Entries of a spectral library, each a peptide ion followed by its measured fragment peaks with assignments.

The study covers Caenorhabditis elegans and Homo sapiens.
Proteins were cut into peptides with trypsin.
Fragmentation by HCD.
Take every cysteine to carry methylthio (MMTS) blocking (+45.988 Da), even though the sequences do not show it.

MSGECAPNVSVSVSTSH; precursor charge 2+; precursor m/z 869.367
110.072 0.190 Imm-H; 115.087 0.052; 120.081 0.266; 129.102 0.064; 130.086 0.049
136.076 0.189; 138.055 0.135; 145.061 0.218 SG internal; 156.077 0.478 y1; 173.128 0.282
175.119 0.061; 187.071 0.270 GE internal; 187.108 0.052 VS internal; 191.085 0.156 a2; 201.069 0.049 b2-H2O
201.123 0.227; 202.082 0.063; 209.883 0.490; 212.103 0.321 PN internal; 219.080 0.171 b2
225.098 0.105 y2-H2O; 235.074 0.047; 243.108 0.261 y2; 256.093 0.061 SGE-H2O internal; 258.091 0.200 b3-H2O
259.104 0.062; 274.104 0.280 SGE internal; 276.101 0.110 b3; 279.047 0.070 EC internal; 302.745 0.098
305.062 0.047; 311.171 0.315 PNV internal; 312.118 0.064; 314.207 0.055; 336.068 0.185 GEC internal
344.155 0.121 y3; 346.136 0.053; 355.198 0.051; 377.149 0.056 a4; 380.193 0.069
398.202 0.112 PNVS internal; 405.091 0.058; 405.144 0.143 b4; 423.101 0.066 SGEC internal; 431.159 0.075
431.188 0.411 y4; 461.116 0.069; 476.126 0.113; 479.260 0.198; 494.135 0.260
530.256 0.066 y5; 532.152 0.066; 549.180 0.054; 584.302 0.068 PNVSVS internal; 607.164 0.111 b6-H2O
617.288 0.474 y6; 716.356 0.128 y7; 803.387 0.501 y8; 902.452 0.071 y9; 1016.497 0.134 y10
1095.544 0.054 y11-H2O; 1113.552 1.000 y11; 1184.589 0.143 y12; 1333.587 0.054 y13
ID confidence: 99%

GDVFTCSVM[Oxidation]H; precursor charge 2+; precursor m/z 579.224
110.072 0.233 Imm-H; 120.081 1.000 Imm-F; 127.050 0.167; 129.055 0.053; 129.102 0.148
133.086 0.043; 136.076 0.119; 145.061 0.051 a2; 147.113 0.090; 156.077 0.647 y1
159.076 0.037; 167.055 0.093; 173.056 0.183 b2; 175.119 0.101; 176.107 0.047
187.107 0.111 SV internal; 201.123 0.038; 217.137 0.092; 219.149 0.185 VF-CO internal; 221.103 0.096
221.128 0.129 FT-CO internal; 226.118 0.105; 231.112 0.039 FT-H2O internal; 237.123 0.178; 239.094 0.054
239.114 0.381 y2-CH4SO; 244.129 0.110 a3; 247.144 0.044 VF internal; 249.124 0.167 FT internal; 261.155 0.033
272.124 0.515 b3; 285.102 0.230 y2-H2O; 303.112 0.562 y2; 318.092 0.039 CSV-H2O internal; 320.073 0.044 TCS-H2O internal
334.141 0.043 SVM[Oxidation] internal; 336.103 0.032 CSV internal; 338.083 0.035 TCS internal; 338.182 0.046 y3-CH4SO; 355.069 0.097
357.066 0.127; 402.179 0.130 y3; 419.139 0.036; 424.291 0.044; 434.659 0.100 y7-H2O²⁺
437.151 0.043 TCSV internal; 474.845 0.033; 489.211 0.177 y4; 490.839 0.038; 492.852 0.032
556.922 0.039; 574.211 0.116 y5-CH4SO; 596.773 0.041; 614.782 0.102; 638.208 0.336 y5
672.206 0.052; 675.258 0.326 y6-CH4SO; 739.256 0.415 y6; 763.350 0.030; 804.313 0.042
822.325 0.257 y7-CH4SO; 868.308 0.041 y7-H2O; 886.323 0.212 y7; 892.410 0.035
ID confidence: 99%